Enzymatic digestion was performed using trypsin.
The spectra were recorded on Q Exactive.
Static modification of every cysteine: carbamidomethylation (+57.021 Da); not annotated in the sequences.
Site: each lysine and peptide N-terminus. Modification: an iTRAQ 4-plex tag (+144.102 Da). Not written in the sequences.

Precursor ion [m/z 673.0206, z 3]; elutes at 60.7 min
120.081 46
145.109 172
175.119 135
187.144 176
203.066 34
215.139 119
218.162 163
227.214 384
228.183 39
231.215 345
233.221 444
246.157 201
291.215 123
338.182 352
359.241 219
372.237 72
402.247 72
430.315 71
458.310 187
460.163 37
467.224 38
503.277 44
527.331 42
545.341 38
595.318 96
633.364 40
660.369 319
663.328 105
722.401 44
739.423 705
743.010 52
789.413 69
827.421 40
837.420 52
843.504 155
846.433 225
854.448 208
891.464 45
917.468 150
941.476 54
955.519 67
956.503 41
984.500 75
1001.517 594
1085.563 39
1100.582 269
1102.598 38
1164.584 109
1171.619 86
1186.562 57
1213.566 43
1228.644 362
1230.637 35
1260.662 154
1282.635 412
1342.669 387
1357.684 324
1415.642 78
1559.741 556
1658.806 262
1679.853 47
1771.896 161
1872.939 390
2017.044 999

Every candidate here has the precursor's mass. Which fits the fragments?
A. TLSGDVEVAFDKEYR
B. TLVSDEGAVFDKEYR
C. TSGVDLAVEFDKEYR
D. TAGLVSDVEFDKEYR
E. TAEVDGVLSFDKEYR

B, TLVSDEGAVFDKEYR. Matched b and y ions: 13 for A, 21 for B, 9 for C, 9 for D and 9 for E.

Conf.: 0.99
Labelled peaks: 120.081 (immonium F); 145.109 (tag ion); 175.119 (y1); 203.066 (int(SD)); 218.162 (a1); 246.157 (b1); 338.182 (y2); 359.241 (b2); 402.247 (int(KE)); 430.315 (a3); 458.310 (b3); 467.224 (y3); 527.331 (b4-H2O); 545.341 (b4); 660.369 (b5); 722.401 (y4-NH3); 739.423 (y4); 789.413 (b6); 837.420 (y5-NH3); 846.433 (b7); 854.448 (y5); 917.468 (b8); 1001.517 (y6); 1100.582 (y7); 1171.619 (y8); 1228.644 (y9); 1357.684 (y10); 1559.741 (y12); 1658.806 (y13); 1771.896 (y14); 2017.044 (precursor)